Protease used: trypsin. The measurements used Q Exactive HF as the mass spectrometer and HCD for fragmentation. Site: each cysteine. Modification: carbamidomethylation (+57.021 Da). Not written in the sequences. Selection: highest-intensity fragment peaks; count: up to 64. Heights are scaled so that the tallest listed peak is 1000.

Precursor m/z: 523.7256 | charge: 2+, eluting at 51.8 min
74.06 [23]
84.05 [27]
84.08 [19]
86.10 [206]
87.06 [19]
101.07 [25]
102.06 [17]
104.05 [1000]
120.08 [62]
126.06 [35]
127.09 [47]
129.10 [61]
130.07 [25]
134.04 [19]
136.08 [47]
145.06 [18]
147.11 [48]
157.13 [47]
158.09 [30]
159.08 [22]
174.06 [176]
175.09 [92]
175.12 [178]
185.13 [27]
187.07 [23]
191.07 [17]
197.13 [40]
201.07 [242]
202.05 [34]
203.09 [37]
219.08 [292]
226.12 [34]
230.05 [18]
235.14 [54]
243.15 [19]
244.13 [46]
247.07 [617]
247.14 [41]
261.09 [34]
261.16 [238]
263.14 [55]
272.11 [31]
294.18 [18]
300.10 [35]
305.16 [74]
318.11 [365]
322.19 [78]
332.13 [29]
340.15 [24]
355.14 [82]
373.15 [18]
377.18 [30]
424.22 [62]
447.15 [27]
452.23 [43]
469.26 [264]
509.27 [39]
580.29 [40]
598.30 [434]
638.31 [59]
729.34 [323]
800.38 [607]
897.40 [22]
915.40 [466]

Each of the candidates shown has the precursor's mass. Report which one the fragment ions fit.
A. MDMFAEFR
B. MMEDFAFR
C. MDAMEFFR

Candidate C. Matches among the b and y ions: 5 for A, 3 for B and 9 for C.

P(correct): 99%
Peak labels: immonium E-H2O = 84.05 | immonium E = 102.06 | immonium M = 104.05 | immonium F = 120.08 | y1-NH3 = 158.09 | int. DA-CO = 159.08 | int. AM-CO = 175.09 | y1 = 175.12 | int. DA = 187.07 | int. AM = 203.09 | a2 = 219.08 | b2 = 247.07 | int. ME = 261.09 | b3-H2O = 300.10 | y2-NH3 = 305.16 | b3 = 318.11 | y2 = 322.19 | int. AME = 332.13 | int. DAME = 447.15 | y3-NH3 = 452.23 | y3 = 469.26 | y4-H2O = 580.29 | y4 = 598.30 | y5 = 729.34 | y6 = 800.38 | y7-H2O = 897.40 | y7 = 915.40